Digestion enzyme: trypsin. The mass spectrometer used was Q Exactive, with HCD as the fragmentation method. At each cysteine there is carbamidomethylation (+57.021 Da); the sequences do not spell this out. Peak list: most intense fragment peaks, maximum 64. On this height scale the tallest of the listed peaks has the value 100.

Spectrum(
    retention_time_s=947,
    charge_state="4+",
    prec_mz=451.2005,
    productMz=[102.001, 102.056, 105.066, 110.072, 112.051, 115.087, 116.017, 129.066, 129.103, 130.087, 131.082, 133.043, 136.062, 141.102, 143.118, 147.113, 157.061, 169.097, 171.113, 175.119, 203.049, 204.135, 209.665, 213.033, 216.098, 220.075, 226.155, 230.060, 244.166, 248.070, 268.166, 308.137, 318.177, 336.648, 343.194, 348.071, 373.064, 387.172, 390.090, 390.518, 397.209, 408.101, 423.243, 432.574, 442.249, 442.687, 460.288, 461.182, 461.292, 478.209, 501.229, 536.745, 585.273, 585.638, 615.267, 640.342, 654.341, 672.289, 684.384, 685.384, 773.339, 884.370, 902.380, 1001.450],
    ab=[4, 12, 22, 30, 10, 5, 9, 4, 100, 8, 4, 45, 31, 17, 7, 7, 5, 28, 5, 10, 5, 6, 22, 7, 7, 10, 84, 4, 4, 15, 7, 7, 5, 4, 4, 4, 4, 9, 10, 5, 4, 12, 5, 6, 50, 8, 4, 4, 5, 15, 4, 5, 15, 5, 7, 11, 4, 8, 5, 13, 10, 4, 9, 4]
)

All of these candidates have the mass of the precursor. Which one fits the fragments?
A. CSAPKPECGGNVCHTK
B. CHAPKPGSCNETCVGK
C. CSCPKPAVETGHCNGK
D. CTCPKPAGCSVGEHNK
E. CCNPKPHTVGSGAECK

The peptide is CSCPKPAVETGHCNGK (C). The matched b and y ions number 2 for A, 2 for B, 18 for C, 2 for D and 1 for E.

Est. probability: 0.99
Ions assigned:
147.113 y1 +K
204.135 y2 +G
318.177 y3 +N
478.209 y4 +C
615.267 y5 +H
308.137 y5++
672.289 y6 +G
336.648 y6++
773.339 y7 +T
387.172 y7++
902.380 y8 +E
1001.450 y9 +V
501.229 y9++
536.745 y10++ +A
585.273 y11++ +P
390.518 y11+++
248.070 b2 +CS
408.101 b3 +C
129.103 y1-H2O
130.087 y1-NH3
461.182 y4-NH3
884.370 y8-H2O
442.687 y8-H2O++
230.060 b2-H2O
390.090 b3-H2O
133.043 a1
220.075 a2
268.166 int. PAV
397.209 int. PAVE
102.056 imm. E
110.072 imm. H